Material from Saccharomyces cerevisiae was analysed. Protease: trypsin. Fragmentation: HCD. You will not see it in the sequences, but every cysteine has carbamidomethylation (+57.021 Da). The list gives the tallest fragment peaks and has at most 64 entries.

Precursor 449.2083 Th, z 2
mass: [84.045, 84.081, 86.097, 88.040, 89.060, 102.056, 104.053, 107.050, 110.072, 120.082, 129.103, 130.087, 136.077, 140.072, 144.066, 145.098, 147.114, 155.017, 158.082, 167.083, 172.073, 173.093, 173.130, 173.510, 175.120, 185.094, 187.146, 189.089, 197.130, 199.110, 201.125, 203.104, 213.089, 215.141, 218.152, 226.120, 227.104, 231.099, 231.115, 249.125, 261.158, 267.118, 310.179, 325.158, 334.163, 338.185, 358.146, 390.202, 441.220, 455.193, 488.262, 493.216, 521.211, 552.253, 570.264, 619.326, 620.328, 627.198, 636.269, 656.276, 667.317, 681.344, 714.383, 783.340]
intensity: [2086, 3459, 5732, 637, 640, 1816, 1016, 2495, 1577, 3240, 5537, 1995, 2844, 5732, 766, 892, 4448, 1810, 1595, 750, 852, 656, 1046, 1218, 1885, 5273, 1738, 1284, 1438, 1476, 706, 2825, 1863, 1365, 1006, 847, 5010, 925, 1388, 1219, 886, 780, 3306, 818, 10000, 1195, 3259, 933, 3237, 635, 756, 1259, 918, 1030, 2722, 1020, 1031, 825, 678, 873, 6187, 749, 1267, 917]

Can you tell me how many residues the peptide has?
7 residues in total.

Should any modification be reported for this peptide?
No modification to report.

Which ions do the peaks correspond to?
147.114 [y1] | 310.179 [y2] | 441.220 [y3] | 570.264 [y4] | 667.317 [y5] | 334.163 [y5(2+)] | 231.099 [b2] | 129.103 [y1-18] | 130.087 [y1-17] | 552.253 [y4-18] | 325.158 [y5-18(2+)] | 213.089 [b2-18] | 102.056 [a1] | 203.104 [a2] | 358.146 [int. PEM] | 521.211 [int. PEMY] | 84.045 [immonium E-18] | 84.081 [immonium K-17] | 104.053 [immonium M] | 136.077 [immonium Y]

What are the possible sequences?
- ETPEMYK	almost certain

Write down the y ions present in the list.
y1, y2, y3, y4 and y5.